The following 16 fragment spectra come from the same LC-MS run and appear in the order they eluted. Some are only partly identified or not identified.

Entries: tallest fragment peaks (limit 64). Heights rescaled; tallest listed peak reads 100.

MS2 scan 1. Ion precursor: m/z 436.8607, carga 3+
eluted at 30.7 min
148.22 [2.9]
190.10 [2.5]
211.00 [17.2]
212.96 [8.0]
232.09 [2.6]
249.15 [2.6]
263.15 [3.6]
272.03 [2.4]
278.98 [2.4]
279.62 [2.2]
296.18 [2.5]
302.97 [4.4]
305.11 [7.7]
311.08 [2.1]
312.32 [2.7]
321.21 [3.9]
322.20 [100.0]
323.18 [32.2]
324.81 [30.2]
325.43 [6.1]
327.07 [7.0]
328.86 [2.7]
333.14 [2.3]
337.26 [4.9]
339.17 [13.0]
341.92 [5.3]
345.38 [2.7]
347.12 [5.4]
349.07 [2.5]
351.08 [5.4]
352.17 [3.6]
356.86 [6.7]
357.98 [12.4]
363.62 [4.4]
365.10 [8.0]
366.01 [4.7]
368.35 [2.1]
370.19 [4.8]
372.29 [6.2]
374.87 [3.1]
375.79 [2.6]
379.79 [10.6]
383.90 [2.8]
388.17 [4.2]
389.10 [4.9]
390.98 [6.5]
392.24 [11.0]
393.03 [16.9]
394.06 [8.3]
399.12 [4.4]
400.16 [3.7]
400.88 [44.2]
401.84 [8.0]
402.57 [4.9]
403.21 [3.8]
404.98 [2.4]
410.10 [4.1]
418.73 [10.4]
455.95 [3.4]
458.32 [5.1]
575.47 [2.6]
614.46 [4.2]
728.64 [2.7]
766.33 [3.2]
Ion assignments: -
Interpretation: none found

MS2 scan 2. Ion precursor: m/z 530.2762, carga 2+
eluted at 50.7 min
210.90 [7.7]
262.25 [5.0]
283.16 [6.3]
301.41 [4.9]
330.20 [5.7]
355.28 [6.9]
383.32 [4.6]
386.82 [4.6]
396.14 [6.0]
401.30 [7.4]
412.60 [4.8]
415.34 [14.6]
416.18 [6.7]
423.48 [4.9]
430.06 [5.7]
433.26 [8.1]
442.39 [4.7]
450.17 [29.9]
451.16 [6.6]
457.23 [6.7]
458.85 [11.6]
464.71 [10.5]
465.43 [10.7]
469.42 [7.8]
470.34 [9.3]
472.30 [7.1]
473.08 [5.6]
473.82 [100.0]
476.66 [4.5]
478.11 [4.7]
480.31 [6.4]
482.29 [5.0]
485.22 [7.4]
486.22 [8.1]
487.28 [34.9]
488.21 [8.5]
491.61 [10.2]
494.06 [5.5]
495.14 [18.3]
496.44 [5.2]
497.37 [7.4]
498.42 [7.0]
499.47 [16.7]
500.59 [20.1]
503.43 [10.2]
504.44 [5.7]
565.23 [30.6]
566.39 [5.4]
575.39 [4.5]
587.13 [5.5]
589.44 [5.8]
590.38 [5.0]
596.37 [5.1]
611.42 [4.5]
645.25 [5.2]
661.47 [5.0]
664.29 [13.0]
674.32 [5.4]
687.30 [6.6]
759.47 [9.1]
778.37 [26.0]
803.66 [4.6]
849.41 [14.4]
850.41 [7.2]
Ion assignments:
* 450.17 = y4+
* 565.23 = y5+
* 664.29 = y6+
* 778.37 = y7+
* 849.41 = y8+
* 473.82 = y9++
* 396.14 = b4+
* 495.14 = b5+
* 433.26 = y4-NH3+
* 464.71 = y9-H2O++
* 451.16 = y4+ isotope
* 566.39 = y5+ isotope
* 850.41 = y8+ isotope
Interpretation: LPANVDSSTR
Confidence: 0.95
Mass error: +2.1 ppm

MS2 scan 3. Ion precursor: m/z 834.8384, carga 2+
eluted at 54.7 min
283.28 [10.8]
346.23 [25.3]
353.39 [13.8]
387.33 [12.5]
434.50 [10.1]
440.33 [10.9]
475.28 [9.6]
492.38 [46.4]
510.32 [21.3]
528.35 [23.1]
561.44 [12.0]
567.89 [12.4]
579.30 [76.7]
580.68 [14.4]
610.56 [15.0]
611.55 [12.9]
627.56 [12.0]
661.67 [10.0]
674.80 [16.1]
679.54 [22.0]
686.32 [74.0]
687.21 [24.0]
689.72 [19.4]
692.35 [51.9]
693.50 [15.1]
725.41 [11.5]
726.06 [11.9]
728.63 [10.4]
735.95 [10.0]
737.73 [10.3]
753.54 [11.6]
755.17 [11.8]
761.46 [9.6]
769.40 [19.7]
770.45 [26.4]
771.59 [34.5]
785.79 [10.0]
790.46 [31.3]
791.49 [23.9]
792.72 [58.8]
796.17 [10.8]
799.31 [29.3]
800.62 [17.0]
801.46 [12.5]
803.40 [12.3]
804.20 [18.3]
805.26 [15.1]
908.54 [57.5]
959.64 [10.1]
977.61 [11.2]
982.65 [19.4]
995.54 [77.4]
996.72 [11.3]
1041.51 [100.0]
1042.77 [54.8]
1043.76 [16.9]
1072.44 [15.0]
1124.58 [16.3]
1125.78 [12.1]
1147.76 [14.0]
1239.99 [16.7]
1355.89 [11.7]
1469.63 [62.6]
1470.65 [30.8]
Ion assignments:
* 492.38 = y4+
* 579.30 = y5+
* 692.35 = y6+
* 908.54 = y8+
* 995.54 = y9+
* 1124.58 = y10+
* 1469.63 = y13+
* 799.31 = y14++
* 761.46 = b7+
* 475.28 = y4-NH3+
* 803.40 = y7-H2O+
* 1072.44 = b10-H2O+
* 693.50 = y6+ isotope
* 996.72 = y9+ isotope
* 1470.65 = y13+ isotope
Interpretation: AQDDDESSELSSEEK
Confidence: 0.99
Mass error: -1.4 ppm

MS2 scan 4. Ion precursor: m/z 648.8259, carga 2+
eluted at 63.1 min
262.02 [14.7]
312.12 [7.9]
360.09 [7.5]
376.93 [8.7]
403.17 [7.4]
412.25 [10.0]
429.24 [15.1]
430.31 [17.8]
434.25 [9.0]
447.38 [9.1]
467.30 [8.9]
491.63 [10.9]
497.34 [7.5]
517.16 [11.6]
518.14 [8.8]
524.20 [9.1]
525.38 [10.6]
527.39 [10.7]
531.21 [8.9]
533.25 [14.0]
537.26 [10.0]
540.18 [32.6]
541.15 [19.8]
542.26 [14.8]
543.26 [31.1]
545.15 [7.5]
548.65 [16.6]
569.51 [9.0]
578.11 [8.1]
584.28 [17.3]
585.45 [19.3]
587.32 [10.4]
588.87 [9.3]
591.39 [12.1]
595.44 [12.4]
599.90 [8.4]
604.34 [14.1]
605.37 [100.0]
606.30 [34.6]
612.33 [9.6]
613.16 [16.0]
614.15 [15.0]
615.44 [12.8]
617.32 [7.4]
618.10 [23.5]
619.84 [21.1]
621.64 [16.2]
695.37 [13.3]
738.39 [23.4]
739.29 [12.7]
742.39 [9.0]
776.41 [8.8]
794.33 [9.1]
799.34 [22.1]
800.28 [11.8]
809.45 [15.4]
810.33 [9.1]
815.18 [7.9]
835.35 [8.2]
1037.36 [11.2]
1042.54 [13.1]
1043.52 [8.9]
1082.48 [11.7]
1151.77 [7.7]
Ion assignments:
* 262.02 = y2+
* 540.18 = y4+
* 738.39 = y6+
* 809.45 = y7+
* 1082.48 = y10+
* 360.09 = y3-NH3+
* 312.12 = b3-H2O+
* 810.33 = y7+ isotope
Interpretation: LTDGTAVVYDSR
Confidence: 0.90
Mass error: +1.2 ppm

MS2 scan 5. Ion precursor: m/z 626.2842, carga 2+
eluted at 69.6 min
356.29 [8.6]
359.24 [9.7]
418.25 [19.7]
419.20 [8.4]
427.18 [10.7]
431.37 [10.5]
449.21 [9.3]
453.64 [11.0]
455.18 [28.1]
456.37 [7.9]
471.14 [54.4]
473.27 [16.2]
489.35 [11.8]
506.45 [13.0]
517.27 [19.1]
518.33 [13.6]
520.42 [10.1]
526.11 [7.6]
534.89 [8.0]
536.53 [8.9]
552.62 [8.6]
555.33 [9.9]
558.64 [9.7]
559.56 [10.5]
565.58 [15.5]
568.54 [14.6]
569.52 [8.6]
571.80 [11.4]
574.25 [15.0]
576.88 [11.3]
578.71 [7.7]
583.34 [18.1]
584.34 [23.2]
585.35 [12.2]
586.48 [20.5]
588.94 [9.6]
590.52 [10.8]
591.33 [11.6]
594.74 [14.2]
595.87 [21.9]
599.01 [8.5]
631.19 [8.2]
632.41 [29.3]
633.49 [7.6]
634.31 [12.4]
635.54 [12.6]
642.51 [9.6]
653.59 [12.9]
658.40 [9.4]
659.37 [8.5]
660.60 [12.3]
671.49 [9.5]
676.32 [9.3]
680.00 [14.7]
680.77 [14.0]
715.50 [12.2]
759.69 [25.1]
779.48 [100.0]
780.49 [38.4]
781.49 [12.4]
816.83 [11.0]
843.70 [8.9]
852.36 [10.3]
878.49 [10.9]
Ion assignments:
* 418.25 = y3+
* 517.27 = y4+
* 632.41 = y5+
* 779.48 = y6+
* 878.49 = y7+
* 473.27 = b6+
* 633.49 = y5+ isotope
* 780.49 = y6+ isotope
Interpretation: SDGGGVFDVQDR
Confidence: 0.90
Mass error: +0.9 ppm

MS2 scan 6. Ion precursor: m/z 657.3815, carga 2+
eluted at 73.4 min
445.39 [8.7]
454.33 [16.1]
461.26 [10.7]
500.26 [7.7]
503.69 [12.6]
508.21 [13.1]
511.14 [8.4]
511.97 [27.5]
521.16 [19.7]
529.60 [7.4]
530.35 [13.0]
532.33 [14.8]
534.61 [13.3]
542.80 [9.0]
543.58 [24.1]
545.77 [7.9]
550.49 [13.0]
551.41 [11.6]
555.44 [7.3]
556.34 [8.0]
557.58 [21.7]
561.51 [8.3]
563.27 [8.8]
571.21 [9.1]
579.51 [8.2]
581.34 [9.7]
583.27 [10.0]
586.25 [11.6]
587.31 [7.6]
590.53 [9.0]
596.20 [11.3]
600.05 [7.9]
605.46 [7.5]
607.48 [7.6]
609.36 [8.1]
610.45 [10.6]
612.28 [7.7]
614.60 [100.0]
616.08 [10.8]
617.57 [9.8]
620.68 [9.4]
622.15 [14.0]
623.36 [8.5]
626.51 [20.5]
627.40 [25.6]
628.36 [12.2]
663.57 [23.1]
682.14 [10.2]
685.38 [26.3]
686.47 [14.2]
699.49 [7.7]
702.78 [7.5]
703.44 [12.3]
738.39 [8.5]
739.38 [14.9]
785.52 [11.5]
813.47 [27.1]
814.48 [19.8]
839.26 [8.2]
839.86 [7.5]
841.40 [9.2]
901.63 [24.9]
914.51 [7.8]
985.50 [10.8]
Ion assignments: -
Interpretation: unidentified

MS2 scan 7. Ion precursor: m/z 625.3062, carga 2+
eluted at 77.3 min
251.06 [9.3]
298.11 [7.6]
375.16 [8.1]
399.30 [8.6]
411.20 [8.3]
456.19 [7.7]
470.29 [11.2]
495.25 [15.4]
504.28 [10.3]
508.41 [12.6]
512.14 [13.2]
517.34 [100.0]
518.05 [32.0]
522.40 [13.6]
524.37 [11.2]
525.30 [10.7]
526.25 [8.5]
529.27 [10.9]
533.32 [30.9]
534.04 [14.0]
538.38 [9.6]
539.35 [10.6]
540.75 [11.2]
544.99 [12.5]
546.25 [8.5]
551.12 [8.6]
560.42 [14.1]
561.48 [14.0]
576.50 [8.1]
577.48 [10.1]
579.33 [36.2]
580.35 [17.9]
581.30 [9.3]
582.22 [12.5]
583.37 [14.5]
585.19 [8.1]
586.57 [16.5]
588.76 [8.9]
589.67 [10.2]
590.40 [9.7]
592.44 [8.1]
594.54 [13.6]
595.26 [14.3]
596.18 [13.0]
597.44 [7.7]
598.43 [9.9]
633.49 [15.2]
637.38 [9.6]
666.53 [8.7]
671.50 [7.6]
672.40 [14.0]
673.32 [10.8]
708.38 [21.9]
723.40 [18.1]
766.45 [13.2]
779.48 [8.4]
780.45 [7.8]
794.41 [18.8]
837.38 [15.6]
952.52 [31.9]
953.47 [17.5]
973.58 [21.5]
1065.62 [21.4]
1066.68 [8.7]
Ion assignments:
* 375.16 = y3+
* 522.40 = y4+
* 579.33 = y5+
* 708.38 = y6+
* 837.38 = y7+
* 952.52 = y8+
* 1065.62 = y9+
* 533.32 = y9++
* 298.11 = b3+
* 671.50 = b6+
* 580.35 = y5+ isotope
* 953.47 = y8+ isotope
* 1066.68 = y9+ isotope
Interpretation: ALLDEEGFEAR
Confidence: 0.99
Mass error: -0.6 ppm

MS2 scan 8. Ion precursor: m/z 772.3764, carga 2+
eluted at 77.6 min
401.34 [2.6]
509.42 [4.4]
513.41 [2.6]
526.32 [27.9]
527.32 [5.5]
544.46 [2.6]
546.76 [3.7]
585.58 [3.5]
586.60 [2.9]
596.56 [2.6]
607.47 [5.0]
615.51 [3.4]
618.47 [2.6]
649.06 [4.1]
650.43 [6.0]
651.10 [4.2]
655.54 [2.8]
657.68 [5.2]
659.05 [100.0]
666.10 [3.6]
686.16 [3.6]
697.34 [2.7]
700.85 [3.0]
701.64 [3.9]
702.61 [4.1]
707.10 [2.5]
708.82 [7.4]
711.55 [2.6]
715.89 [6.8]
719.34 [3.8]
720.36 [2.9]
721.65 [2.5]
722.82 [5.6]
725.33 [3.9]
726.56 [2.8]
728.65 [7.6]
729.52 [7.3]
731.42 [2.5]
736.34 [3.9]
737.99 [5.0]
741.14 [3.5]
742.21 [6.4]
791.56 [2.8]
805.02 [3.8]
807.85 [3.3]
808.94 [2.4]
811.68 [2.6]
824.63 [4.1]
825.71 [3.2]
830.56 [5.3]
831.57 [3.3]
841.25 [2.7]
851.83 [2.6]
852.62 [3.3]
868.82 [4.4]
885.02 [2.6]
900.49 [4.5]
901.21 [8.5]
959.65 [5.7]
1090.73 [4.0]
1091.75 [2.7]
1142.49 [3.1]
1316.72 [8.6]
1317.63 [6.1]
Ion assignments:
* 401.34 = y3+
* 701.64 = y6+
* 830.56 = y7+
* 959.65 = y8+
* 1090.73 = y9+
* 1316.72 = y11+
* 659.05 = y11++
* 697.34 = b6-NH3+
* 831.57 = y7+ isotope
* 1091.75 = y9+ isotope
* 1317.63 = y11+ isotope
Interpretation: NLPEMEEDNAIIR
Confidence: 0.70

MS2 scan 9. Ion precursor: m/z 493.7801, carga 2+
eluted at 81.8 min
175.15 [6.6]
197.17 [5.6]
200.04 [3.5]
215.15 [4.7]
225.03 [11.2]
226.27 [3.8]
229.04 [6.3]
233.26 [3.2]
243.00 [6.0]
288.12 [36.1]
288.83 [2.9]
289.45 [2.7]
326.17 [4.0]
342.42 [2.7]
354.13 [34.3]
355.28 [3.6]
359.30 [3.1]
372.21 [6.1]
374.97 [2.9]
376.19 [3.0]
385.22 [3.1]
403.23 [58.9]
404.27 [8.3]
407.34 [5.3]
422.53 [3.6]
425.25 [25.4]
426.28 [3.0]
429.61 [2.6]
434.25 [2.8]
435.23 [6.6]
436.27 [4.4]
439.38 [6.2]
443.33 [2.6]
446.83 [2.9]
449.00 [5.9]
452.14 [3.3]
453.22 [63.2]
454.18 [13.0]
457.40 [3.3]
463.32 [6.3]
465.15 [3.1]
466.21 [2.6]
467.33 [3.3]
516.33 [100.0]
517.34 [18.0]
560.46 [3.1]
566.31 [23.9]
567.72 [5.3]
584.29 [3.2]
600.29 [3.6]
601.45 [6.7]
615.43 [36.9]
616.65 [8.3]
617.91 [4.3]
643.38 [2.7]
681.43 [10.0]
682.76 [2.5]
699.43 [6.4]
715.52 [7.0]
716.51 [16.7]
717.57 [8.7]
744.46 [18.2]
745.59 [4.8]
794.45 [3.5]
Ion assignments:
* 175.15 = y1+
* 288.12 = y2+
* 403.23 = y3+
* 516.33 = y4+
* 615.43 = y5+
* 744.46 = y6+
* 372.21 = b3+
* 584.29 = b5+
* 699.43 = b6+
* 385.22 = y3-H2O+
* 225.03 = b2-H2O+
* 354.13 = b3-H2O+
* 453.22 = b4-H2O+
* 566.31 = b5-H2O+
* 681.43 = b6-H2O+
* 794.45 = b7-H2O+
* 215.15 = a2+
* 355.28 = b3-H2O+ isotope
* 404.27 = y3+ isotope
* 454.18 = b4-H2O+ isotope
* 517.34 = y4+ isotope
* 745.59 = y6+ isotope
Interpretation: ELEVLDIR
Confidence: 0.99
Mass error: +1.3 ppm

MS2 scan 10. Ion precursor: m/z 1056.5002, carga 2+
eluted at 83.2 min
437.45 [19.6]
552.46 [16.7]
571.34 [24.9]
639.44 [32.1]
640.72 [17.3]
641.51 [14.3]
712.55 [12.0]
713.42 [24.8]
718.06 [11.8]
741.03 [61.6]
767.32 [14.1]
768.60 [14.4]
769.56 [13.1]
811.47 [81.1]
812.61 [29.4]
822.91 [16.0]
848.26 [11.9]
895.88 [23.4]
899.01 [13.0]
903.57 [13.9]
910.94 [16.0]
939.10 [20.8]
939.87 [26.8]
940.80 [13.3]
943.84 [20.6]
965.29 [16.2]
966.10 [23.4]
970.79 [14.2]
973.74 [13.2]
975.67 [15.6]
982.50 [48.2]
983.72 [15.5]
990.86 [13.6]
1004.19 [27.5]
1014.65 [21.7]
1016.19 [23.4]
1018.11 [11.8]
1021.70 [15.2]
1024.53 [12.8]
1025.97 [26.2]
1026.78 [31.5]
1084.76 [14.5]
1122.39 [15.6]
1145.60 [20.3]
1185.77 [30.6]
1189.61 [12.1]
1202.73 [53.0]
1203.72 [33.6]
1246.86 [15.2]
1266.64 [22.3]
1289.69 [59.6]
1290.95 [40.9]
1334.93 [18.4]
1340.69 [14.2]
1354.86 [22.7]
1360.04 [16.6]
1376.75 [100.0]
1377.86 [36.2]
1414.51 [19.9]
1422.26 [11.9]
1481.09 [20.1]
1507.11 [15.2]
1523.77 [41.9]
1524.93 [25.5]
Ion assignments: -
Interpretation: unassigned

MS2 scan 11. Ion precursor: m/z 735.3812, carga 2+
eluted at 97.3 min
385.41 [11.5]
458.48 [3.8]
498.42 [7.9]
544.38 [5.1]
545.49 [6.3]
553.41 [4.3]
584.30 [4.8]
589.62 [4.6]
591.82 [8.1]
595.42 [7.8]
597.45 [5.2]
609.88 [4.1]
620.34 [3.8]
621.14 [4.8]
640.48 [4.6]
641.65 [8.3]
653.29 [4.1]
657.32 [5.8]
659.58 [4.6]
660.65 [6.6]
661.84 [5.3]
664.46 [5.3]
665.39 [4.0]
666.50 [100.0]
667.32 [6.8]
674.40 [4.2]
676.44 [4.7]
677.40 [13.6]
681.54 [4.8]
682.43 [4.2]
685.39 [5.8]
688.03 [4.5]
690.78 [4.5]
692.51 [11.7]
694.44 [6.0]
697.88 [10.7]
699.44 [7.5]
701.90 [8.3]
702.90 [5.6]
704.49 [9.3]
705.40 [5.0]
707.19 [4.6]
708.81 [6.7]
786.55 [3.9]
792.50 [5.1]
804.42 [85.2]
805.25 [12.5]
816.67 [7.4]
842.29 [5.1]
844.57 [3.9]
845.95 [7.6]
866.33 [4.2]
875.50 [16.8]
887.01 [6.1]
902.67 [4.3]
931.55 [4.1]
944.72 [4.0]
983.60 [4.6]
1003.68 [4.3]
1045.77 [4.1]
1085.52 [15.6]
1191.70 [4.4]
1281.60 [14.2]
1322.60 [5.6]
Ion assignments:
* 385.41 = y4+
* 498.42 = y5+
* 595.42 = y6+
* 666.50 = y7+
* 584.30 = b5+
* 641.65 = b6+
* 804.42 = b7+
* 875.50 = b8+
* 1085.52 = b10+
* 1281.60 = b12+
* 786.55 = b7-H2O+
* 667.32 = y7+ isotope
* 805.25 = b7+ isotope
Interpretation: VEEPEGYAPIPVIG
Confidence: 0.95
Mass error: +2.0 ppm

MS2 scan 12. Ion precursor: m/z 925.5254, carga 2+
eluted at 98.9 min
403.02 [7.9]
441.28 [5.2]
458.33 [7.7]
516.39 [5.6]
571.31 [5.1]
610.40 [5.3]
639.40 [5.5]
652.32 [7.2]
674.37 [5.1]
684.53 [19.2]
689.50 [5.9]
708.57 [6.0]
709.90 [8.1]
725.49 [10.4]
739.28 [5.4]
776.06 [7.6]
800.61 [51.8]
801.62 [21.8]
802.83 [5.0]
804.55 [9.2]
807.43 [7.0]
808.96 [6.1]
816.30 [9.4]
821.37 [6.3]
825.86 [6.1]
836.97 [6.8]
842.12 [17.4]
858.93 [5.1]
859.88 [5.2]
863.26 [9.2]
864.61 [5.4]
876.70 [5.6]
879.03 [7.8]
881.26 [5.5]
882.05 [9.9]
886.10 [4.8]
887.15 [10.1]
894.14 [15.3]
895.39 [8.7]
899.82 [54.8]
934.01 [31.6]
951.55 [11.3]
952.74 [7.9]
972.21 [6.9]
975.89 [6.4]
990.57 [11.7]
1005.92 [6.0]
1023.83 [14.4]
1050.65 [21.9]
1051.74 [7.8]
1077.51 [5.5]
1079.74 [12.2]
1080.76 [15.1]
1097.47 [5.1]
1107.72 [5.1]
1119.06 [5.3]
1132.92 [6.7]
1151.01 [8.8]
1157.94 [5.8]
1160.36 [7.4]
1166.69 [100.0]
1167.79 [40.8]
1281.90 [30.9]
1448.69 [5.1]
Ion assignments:
* 516.39 = y4+
* 800.61 = y7+
* 899.82 = y8+
* 1166.69 = y11+
* 1281.90 = y12+
* 441.28 = b4+
* 684.53 = b6+
* 951.55 = b9+
* 1050.65 = b10+
* 1107.72 = b11+
* 725.49 = y6-H2O+
* 1079.74 = a11+
* 801.62 = y7+ isotope
* 952.74 = b9+ isotope
* 1167.79 = y11+ isotope
Interpretation: LLVDQDPGLVGNLLVER
Confidence: 0.70
Next best: LLVNEDPGLVGNLLVER 0.20
Another sequence also explains some of the peaks.

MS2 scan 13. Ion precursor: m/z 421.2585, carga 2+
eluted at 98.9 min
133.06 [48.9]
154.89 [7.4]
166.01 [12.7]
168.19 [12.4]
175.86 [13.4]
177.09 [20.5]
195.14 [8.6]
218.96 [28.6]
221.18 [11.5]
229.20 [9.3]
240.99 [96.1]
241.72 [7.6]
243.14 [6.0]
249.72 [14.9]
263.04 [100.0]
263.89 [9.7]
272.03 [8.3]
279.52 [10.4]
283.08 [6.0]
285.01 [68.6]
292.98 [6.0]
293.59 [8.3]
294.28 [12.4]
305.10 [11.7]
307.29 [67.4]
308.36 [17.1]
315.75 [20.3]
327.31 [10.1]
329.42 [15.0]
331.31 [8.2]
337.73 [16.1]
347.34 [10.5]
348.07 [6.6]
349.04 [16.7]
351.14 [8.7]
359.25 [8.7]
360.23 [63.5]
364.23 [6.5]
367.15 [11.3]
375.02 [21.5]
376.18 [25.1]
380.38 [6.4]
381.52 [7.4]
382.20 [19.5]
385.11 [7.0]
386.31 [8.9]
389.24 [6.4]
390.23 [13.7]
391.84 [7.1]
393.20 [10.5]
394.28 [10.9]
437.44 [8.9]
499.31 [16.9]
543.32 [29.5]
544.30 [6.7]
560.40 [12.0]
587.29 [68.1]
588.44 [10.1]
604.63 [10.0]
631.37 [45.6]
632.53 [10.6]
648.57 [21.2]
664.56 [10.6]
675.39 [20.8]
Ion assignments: -
Interpretation: no peptide assigned

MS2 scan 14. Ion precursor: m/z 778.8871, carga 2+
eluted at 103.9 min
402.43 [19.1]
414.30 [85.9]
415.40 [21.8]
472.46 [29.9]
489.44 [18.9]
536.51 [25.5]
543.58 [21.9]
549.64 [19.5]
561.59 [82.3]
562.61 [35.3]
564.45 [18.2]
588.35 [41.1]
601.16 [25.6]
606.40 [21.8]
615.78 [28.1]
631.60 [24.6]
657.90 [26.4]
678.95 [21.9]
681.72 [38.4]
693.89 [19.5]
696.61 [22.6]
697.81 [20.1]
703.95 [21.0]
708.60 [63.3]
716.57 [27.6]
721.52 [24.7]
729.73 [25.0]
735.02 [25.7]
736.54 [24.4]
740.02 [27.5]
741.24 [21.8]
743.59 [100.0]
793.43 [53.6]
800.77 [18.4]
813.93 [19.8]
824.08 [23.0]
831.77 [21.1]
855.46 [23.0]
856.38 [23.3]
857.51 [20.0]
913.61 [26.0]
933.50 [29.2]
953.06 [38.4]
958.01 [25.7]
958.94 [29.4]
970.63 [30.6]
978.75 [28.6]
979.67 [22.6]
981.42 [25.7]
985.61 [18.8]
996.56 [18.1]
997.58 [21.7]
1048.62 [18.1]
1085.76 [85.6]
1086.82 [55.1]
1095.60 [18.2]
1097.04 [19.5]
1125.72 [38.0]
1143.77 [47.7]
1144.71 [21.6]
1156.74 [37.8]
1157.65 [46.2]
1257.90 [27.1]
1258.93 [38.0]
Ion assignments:
* 414.30 = y4+
* 561.59 = y5+
* 708.60 = y6+
* 970.63 = y8+
* 1085.76 = y9+
* 1156.74 = y10+
* 1257.90 = y11+
* 743.59 = y13++
* 472.46 = b5+
* 996.56 = b9+
* 1143.77 = b10+
* 1125.72 = b10-H2O+
* 543.58 = y5-H2O+ or y9++
* 415.40 = y4+ isotope
* 562.61 = y5+ isotope
* 1086.82 = y9+ isotope
* 1144.71 = b10+ isotope
Interpretation: ADITADDFFFPGLK
Confidence: 0.98
Mass error: +2.4 ppm

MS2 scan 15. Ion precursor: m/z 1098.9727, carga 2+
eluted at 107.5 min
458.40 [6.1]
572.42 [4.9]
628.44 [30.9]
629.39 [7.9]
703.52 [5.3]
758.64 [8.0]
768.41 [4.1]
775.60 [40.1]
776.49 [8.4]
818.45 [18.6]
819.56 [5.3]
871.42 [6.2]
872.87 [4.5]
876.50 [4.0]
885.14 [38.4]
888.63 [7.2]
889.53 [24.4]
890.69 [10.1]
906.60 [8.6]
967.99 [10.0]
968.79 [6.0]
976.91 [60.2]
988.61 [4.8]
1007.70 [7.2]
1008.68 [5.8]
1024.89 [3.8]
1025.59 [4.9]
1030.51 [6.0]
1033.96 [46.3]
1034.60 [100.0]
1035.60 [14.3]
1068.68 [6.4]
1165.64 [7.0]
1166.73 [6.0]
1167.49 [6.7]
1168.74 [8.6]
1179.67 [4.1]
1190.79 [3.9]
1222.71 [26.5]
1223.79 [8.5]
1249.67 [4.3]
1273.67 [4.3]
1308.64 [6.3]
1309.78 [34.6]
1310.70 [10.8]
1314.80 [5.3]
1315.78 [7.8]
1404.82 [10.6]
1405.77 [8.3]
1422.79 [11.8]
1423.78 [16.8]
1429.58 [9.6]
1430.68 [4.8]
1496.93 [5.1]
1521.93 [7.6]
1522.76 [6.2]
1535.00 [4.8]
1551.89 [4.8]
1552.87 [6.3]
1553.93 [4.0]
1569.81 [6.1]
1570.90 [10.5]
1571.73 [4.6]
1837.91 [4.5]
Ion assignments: -
Interpretation: unassigned

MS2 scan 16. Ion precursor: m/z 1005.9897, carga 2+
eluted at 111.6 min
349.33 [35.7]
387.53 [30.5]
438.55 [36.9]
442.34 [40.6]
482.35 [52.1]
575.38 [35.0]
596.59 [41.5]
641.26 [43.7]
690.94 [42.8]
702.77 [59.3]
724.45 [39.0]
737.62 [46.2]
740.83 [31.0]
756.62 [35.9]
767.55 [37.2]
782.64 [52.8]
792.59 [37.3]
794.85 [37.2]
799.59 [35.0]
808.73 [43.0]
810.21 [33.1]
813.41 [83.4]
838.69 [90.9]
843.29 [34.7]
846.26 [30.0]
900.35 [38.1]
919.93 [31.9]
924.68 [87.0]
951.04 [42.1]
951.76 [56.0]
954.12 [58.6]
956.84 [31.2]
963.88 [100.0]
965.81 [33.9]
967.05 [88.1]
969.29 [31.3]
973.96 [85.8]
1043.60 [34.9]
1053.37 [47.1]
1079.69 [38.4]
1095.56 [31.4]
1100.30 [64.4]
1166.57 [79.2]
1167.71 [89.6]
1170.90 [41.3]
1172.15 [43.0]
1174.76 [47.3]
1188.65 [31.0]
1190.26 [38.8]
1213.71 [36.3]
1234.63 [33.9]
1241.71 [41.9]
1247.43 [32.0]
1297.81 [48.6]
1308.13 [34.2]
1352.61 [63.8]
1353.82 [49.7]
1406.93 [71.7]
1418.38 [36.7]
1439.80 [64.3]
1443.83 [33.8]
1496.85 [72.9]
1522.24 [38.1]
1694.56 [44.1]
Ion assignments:
* 349.33 = y3+
* 724.45 = y6+
* 1079.69 = y9+
* 1166.57 = y10+
* 1352.61 = y11+
* 1439.80 = y12+
* 1496.85 = y13+
* 1174.76 = b11+
Interpretation: LADSQGSWSELLDFIDSK
Confidence: 0.80

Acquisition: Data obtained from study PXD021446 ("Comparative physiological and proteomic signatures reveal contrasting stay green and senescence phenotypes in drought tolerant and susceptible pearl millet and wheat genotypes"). The study covers Triticum aestivum and [Pennisetum] glaucum subsp. monodii. Comparative physiological and proteomic study of drought stress responses in drought-tolerant and susceptible genotypes of pearl millet (843-22B, ICTP8203) and wheat (White Fife, TRI 5630). Roots, leaves and seeds were collected from well-watered control and drought-stressed plants with four biological replicates per condition to define stay-green and senescence proteome signatures. SDS/phenol protein extraction, SDS-PAGE pre-fractionation, in-gel trypsin digestion; 1 µg peptides on EASY-Spray C18 50 cm column, 90 min gradient, nESI-MS/MS on LTQ Orbitrap Elite, top-20 CID data-dependent acquisition; NSAF label-free quantification. Sample details: extract: total protein, SDS-PAGE pre-fractionated, in-gel tryptic digest. Digest: trypsin. Peptides were fragmented with CID and the spectra were recorded on LTQ Orbitrap Elite. Fragment m/z values are accurate only to about 0.5.